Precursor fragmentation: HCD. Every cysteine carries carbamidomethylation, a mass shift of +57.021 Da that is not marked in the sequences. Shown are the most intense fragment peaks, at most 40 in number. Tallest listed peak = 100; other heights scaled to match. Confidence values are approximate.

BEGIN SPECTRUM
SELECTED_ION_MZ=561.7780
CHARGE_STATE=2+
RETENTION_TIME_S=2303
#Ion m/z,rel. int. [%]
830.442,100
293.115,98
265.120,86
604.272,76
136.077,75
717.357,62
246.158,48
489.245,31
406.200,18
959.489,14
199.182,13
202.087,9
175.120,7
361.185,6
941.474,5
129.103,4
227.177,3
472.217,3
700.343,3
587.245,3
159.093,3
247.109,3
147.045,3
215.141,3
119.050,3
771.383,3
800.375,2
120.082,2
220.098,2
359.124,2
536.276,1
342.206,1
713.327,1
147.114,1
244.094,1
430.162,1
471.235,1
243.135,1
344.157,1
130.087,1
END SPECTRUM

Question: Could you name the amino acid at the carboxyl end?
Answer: R (arginine).

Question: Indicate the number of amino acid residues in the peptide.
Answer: The peptide is 9 residues long.

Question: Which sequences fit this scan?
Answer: YELIDQDAR
Probability correct: 99%

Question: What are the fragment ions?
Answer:
y1+: 175.120
y2+: 246.158
y3+: 361.185
y4+: 489.245
y5+: 604.272
y6+: 717.357
y7+: 830.442
y8+: 959.489
b2+: 293.115
b3+: 406.200
y3-NH3+: 344.157
y4-H2O+: 471.235
y4-NH3+: 472.217
y5-NH3+: 587.245
y8-H2O+: 941.474
a2+: 265.120
internal LI-CO: 199.182
internal EL-CO: 215.141
internal LI: 227.177
internal EL: 243.135
internal DQ: 244.094
internal LID: 342.206
internal DQD: 359.124
internal DQDA: 430.162
imm Y: 136.077